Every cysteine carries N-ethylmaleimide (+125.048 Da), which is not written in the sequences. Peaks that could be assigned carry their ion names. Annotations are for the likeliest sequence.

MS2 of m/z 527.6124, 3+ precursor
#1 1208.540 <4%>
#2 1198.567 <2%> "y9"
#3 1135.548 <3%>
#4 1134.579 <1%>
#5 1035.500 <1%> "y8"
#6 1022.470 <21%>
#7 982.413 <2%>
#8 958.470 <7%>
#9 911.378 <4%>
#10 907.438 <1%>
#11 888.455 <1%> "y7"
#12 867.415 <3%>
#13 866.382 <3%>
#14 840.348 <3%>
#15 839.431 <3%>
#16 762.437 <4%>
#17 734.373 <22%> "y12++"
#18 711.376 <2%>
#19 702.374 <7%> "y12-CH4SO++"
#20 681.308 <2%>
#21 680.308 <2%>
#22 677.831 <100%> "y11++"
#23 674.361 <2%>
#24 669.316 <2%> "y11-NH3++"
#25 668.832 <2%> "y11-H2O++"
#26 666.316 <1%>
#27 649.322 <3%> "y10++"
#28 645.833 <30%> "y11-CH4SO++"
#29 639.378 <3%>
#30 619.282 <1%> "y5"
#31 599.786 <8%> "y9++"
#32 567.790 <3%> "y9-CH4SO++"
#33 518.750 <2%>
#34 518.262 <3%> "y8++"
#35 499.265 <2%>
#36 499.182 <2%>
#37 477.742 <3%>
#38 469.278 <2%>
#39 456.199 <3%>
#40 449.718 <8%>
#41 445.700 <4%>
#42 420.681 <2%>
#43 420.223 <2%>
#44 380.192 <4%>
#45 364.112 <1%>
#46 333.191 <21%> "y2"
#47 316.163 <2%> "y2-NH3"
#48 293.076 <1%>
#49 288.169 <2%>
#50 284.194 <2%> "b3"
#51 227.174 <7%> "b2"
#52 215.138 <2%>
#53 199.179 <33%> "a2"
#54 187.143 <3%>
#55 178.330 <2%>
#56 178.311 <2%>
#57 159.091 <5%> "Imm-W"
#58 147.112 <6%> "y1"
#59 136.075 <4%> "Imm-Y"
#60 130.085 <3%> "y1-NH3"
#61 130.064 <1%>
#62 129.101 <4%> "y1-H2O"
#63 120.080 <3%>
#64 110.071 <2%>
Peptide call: IIGVYM[+15.9949]IRGNDWK (firm)
Formula: C72H113N19O19S
Monoisotopic mass: 1579.8181 Da
Matched intensity: 68%

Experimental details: The study's record names Yarrowia lipolytica and Rhodotorula toruloides. The sample: strain: IFO0880; material: cells; method: label-free data-dependent acquisition, Orbitrap Fusion Lumos. Digestion enzyme: trypsin. Note that fragmentation was by HCD.